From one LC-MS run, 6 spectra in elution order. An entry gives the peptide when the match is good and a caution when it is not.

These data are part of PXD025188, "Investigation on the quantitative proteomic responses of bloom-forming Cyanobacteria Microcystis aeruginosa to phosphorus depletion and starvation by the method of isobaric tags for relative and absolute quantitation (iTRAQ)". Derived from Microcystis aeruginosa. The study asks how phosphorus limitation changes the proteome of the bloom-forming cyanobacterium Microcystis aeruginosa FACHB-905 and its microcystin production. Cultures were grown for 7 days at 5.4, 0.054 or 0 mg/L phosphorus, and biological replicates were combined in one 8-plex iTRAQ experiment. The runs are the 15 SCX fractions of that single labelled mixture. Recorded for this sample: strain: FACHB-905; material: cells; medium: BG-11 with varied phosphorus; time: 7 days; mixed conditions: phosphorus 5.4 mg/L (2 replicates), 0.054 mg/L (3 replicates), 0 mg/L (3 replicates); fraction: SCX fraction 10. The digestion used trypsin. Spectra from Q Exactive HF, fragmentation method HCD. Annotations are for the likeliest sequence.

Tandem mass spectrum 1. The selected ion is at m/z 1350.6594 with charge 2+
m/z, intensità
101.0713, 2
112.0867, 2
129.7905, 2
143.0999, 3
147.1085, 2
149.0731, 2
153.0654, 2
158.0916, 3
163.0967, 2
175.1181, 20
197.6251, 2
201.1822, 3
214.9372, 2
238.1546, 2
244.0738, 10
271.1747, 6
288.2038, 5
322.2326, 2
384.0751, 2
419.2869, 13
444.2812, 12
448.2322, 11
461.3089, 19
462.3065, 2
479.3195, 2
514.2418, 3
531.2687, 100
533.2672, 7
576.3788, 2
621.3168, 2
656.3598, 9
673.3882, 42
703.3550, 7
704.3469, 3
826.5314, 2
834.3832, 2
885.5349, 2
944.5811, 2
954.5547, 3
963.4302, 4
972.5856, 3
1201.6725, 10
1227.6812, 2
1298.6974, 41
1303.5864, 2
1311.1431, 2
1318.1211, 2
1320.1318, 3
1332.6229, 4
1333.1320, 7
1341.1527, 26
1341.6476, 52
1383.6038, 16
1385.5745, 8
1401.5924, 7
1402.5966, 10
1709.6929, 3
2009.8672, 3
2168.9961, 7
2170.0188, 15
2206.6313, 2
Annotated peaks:
mz,ion
175.1181,y1 +R
288.2038,y2 +L
448.2322,y3 +C[Carbamidomethyl]
1401.5924,y12
461.3089,b1 +[iTRAQ8plex]-R
673.3882,b3 +PD
885.5349,b5 +IV
972.5856,b6 +S
1298.6974,b10
158.0916,y1-NH3
271.1747,y2-NH3
531.2687,y4-H2O
703.3550,y6-H2O
704.3469,y6-NH3
834.3832,y7-H2O
963.4302,y8-H2O
1383.6038,y12-H2O
1709.6929,y16-H2O
2009.8672,y19-NH3
656.3598,b3-NH3
954.5547,b6-H2O
944.5811,a6
1341.1527,parent-H2O²⁺
1341.6476,parent-NH3²⁺
112.0867,immonium R-NH3
1402.5966,y12 isotope
Ranking:
1. [iTRAQ8plex]-RPDIVSPGGN[Deamidated]AYGEEMTATC[Carbamidomethyl]LR selected as M+1 (85%)
2. something unlisted (15%)
Chemical formula: C106[13C]7H183N32[15N]O39S2
Explained intensity: 73%
Protein's organism: Microcystis aeruginosa

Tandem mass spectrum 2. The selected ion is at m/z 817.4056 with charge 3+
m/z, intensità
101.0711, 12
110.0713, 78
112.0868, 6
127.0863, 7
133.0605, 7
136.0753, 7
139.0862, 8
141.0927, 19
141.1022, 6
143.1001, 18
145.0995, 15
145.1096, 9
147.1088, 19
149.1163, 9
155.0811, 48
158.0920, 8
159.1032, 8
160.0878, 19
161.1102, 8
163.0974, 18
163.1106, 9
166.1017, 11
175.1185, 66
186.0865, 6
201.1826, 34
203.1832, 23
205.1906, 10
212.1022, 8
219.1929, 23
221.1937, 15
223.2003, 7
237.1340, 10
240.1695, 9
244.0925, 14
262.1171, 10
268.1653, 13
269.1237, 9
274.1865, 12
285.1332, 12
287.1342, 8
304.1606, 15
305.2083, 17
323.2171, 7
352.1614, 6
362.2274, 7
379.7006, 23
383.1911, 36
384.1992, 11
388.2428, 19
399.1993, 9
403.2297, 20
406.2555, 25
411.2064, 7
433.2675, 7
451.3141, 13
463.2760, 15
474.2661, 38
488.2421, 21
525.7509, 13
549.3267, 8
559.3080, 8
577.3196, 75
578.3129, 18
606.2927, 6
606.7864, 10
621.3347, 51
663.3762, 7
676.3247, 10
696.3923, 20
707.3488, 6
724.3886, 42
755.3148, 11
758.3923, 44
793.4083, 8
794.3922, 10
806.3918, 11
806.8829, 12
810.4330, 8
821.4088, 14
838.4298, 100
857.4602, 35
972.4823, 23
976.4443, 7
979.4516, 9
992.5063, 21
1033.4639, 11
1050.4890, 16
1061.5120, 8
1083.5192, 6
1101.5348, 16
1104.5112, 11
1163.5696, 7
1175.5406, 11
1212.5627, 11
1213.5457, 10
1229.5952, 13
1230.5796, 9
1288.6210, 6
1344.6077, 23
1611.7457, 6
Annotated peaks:
mz,ion
175.1185,y1 +R
304.1606,y2 +E
403.2297,y3 +V
474.2661,y4 +A
621.3347,y5 +F
758.3923,y6 +H
379.7006,y6²⁺
857.4602,y7 +V
972.4823,y8 +D
1101.5348,y9 +E
1229.5952,y10 +Q
1344.6077,y11 +D
1611.7457,y14 +PGI
806.3918,y14²⁺
406.2555,b1 +[iTRAQ8plex]-T
463.2760,b2 +G
577.3196,b3 +N
724.3886,b4 +F
838.4298,b5 +N
992.5063,b7 +PG
158.0920,y1-NH3
287.1342,y2-NH3
1083.5192,y9-H2O
1212.5627,y10-NH3
606.2927,y10-H2O²⁺
606.7864,y10-NH3²⁺
559.3080,b3-H2O
821.4088,b5-NH3
979.4516,b15-H2O²⁺
549.3267,a3
696.3923,a4
810.4330,a5
127.0863,internal-PG-CO
155.0811,internal-PG
212.1022,internal-NP
237.1340,internal-VH
244.0925,internal-DQ
262.1171,internal-NF
268.1653,internal-PGI
269.1237,internal-NPG
285.1332,internal-HF
352.1614,internal-DVH
383.1911,internal-PGID
384.1992,internal-VHF
101.0711,immonium Q
110.0713,immonium H
112.0868,immonium R-NH3
Ranking:
1. [iTRAQ8plex]-TGNFNPGIDQEDVHFAVER selected as M+1 (99%)
Chemical formula: C100[13C]7H161N30[15N]O35
Explained intensity: 63%
Protein's organism: Microcystis aeruginosa

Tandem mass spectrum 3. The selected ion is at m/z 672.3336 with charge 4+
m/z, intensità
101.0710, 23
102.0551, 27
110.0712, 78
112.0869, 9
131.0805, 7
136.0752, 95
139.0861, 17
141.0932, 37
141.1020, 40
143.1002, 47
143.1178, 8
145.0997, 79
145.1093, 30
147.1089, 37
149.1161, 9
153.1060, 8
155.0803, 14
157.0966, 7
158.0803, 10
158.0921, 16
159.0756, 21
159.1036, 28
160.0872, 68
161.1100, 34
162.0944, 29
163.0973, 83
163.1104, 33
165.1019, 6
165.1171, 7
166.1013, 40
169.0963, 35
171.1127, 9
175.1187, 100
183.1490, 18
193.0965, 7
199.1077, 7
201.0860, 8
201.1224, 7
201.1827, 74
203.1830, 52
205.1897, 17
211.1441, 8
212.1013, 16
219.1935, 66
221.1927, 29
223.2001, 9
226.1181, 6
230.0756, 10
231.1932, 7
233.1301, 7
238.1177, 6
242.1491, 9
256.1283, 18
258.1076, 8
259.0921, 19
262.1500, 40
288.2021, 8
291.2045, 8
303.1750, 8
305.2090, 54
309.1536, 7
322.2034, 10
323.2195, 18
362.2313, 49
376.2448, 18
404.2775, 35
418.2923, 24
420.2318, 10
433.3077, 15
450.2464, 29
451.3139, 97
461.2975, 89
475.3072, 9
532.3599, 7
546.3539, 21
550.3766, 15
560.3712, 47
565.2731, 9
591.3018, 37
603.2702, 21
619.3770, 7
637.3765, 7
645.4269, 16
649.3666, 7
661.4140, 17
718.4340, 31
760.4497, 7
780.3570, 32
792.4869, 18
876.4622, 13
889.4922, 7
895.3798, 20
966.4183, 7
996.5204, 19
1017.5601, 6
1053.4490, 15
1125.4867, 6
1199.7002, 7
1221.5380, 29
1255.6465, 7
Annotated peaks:
mz,ion
175.1187,y1 +R
303.1750,y2 +Q
450.2464,y3 +F
565.2731,y4 +D
780.3570,y6 +SQ
895.3798,y7 +D
966.4183,y8 +A
1053.4490,y9 +S
1221.5380,y11 +PA
362.2313,b1 +[iTRAQ8plex]-G
461.2975,b2 +V
560.3712,b3 +V
661.4140,b4 +T
718.4340,b5 +G
996.5204,b7 +YD
158.0921,y1-NH3
433.3077,a2
238.1177,internal-PAS-H2O
242.1491,internal-AVA
256.1283,internal-PAS
101.0710,immonium Q
112.0869,immonium R-NH3
136.0752,immonium Y
305.2090,cleaved tag
Ranking:
1. [iTRAQ8plex]-GVVTGYDNAVALPASADSQDFQR selected as M+1 (65%)
2. [iTRAQ8plex]-GVVTGYDN[Deamidated]AVALPASADSQDFQR (25%)
Either deamidation, or the instrument picked a heavier isotope.
Protein's organism: Microcystis aeruginosa

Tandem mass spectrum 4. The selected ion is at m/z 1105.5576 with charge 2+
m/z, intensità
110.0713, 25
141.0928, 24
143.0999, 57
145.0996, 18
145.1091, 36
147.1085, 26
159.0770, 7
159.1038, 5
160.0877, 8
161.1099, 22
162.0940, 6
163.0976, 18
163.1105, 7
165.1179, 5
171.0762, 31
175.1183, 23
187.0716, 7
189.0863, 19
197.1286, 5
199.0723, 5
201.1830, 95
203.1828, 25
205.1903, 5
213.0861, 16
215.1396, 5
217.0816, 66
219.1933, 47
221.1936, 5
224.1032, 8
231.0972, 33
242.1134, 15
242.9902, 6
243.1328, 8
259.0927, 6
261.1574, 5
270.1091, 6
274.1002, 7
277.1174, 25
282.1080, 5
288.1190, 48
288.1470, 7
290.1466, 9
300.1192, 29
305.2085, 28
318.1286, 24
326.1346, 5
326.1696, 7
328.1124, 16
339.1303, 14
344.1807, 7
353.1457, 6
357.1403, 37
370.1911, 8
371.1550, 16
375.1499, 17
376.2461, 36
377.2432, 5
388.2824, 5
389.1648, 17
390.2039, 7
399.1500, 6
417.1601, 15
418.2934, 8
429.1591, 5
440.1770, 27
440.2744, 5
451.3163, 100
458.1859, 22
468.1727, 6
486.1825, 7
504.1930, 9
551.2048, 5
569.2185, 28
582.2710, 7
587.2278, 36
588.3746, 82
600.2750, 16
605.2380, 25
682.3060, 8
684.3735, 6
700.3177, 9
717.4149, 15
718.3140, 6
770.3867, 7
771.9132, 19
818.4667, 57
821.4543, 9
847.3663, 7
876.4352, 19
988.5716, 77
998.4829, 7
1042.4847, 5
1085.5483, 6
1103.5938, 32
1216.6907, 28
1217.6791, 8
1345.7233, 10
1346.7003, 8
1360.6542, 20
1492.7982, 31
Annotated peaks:
mz,ion
451.3163,y1 +K[iTRAQ8plex]
588.3746,y2 +H
717.4149,y3 +E
818.4667,y4 +T
988.5716,y6 +GI
1103.5938,y7 +D
1216.6907,y8 +L
1345.7233,y9 +E
1492.7982,y10 +F
217.0816,b2 +TD
288.1190,b3 +A
375.1499,b4 +S
605.2380,b6 +TE
718.3140,b7 +I
199.0723,b2-H2O
270.1091,b3-H2O
357.1403,b4-H2O
458.1859,b5-H2O
587.2278,b6-H2O
700.3177,b7-H2O
189.0863,a2
274.1002,internal-DAS
300.1192,internal-STE-H2O
318.1286,internal-STE
326.1696,internal-TEI-H2O
344.1807,internal-TEI
389.1648,internal-ASTE
390.2039,internal-EIF
110.0713,immonium H
Ranking:
1. TDASTEIFELDGITEHK[iTRAQ8plex] (99%)
Chemical formula: C89[13C]7H152N23[15N]O35
Explained intensity: 45%
Protein's organism: Microcystis aeruginosa

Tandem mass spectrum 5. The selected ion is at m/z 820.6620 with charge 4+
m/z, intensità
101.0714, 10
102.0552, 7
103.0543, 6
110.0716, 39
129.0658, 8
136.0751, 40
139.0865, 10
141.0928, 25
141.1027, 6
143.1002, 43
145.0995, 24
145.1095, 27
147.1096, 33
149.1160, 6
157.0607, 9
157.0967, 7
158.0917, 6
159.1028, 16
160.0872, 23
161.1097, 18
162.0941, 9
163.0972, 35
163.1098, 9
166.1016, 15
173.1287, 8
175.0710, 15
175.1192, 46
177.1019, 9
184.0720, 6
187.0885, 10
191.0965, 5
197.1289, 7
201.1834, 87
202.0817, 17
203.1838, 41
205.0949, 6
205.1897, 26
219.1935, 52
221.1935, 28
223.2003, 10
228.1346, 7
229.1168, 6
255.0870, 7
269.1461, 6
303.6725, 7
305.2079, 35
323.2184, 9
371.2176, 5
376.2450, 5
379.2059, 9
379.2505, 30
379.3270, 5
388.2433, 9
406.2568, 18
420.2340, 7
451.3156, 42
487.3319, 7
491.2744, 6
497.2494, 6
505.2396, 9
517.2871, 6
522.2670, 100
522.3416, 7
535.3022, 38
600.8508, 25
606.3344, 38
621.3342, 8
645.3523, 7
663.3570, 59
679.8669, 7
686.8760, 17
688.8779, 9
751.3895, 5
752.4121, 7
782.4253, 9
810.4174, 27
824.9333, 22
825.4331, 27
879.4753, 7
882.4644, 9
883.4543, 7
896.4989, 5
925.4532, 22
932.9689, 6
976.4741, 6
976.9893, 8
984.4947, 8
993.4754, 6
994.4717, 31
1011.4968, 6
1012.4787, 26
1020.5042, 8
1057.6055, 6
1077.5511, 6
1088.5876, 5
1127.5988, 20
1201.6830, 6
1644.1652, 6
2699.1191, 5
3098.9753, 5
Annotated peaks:
mz,ion
175.1192,y1 +R
522.2670,y4 +PSY
621.3342,y5 +V
600.8508,y7²⁺ +FK[iTRAQ8plex]
686.8760,y9²⁺ +GD
751.3895,y10²⁺ +E
824.9333,y11²⁺ +F
882.4644,y12²⁺ +D
932.9689,y13²⁺ +T
976.4741,y14²⁺ +S
406.2568,b1 +[iTRAQ8plex]-T
535.3022,b2 +E
606.3344,b3 +A
663.3570,b4 +G
810.4174,b5 +F
925.4532,b6 +N[Deamidated]
1012.4787,b7 +S
158.0917,y1-NH3
505.2396,y4-NH3
1011.4968,y15-NH3²⁺
517.2871,b2-H2O
645.3523,b4-H2O
994.4717,b7-H2O
782.4253,a5
984.4947,a7
102.0552,immonium E
136.0751,immonium Y
825.4331,y11²⁺ isotope
Ranking:
1. [iTRAQ8plex]-TEAGFN[Deamidated]SINSSTDFEGDFK[iTRAQ8plex]VPSYR selected as M+2 (75%)
2. [iTRAQ8plex]-TEAGFNSINSSTDFEGDFK[iTRAQ8plex]VPSYR selected as M+3 (15%)
Either deamidation, or the instrument picked a heavier isotope.
Protein's organism: Microcystis aeruginosa

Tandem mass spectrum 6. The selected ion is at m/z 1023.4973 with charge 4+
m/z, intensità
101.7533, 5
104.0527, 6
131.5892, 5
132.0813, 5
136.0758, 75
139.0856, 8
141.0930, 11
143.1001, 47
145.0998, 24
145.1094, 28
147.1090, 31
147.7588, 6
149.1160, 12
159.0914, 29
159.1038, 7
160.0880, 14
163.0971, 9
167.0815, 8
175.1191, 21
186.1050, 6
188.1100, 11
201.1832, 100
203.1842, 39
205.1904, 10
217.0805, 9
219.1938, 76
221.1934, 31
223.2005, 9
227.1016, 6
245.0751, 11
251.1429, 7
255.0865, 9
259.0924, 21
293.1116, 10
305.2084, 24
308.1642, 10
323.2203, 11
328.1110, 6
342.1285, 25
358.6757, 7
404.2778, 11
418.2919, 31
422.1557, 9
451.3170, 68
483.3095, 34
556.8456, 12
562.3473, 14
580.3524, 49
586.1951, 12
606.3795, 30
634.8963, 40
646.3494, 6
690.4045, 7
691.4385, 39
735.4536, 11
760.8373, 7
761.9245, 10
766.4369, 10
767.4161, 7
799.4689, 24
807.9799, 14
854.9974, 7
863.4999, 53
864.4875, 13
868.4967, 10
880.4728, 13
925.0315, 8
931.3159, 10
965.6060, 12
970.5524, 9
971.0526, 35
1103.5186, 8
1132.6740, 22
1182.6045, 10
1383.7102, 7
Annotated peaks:
mz,ion
451.3170,y1 +K[iTRAQ8plex]
580.3524,y2 +E
766.4369,y3 +W
880.4728,y4 +N
418.2919,b1 +[iTRAQ8plex]-L
965.6060,b3 +K[iTRAQ8plex]D
483.3095,b3²⁺
556.8456,b4²⁺ +F
606.3795,b5²⁺ +V
634.8963,b6²⁺ +G
691.4385,b7²⁺ +I
799.4689,b9²⁺ +SE
863.4999,b10²⁺ +Q
562.3473,y2-H2O
854.9974,b10-NH3²⁺
342.1285,internal-PED
422.1557,internal-YEE
586.1951,internal-PEDED
104.0527,immonium M
136.0758,immonium Y
159.0914,immonium W
305.2084,cleaved tag
Ranking:
1. [iTRAQ8plex]-LK[iTRAQ8plex]DFVGISEQPEDEDETDYEEMNWEK[iTRAQ8plex] selected as M+3 (90%)
Chemical formula: C158[13C]21H271N40[15N]3O63S
Explained intensity: 42%
Protein's organism: Microcystis aeruginosa